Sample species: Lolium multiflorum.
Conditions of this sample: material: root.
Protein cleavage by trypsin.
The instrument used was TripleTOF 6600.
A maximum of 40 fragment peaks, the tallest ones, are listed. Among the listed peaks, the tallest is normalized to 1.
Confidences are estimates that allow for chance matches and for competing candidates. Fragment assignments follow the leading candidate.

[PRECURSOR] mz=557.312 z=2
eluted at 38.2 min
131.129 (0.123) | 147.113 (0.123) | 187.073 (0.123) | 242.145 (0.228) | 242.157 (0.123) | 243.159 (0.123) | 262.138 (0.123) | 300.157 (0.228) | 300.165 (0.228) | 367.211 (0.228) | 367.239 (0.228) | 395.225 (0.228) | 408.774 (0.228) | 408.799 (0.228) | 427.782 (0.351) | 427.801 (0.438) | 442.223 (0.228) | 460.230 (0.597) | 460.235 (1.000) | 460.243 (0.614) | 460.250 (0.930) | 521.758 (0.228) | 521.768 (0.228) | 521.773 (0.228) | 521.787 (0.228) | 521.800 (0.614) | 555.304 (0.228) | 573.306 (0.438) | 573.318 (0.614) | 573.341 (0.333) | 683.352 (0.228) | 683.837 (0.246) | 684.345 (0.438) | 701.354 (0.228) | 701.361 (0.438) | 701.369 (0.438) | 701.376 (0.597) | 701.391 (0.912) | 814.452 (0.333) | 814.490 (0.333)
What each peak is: 147.11 y(1) | 262.14 y(2) | 460.24 y(4) | 573.32 y(5) | 701.38 y(6) | 814.45 y(7) | 187.07 b(2) | 300.16 b(3) | 442.22 y(4)-H2O | 555.30 y(5)-H2O | 683.35 y(6)-H2O | 684.35 y(6)-NH3 | 395.23 b(4)-H2O
Best hit: EGLLQLPTDK [0.99]
Modifications: none; Chemical formula: C49H84N12O17; Theoretical neutral mass: 1112.6077 Da; Cleavages seen: 7 of 9; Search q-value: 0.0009; Species: Lolium multiflorum; Measured neutral mass: 1112.609 Da; Order not fixed by the main ion series: E1-G2, P7-T8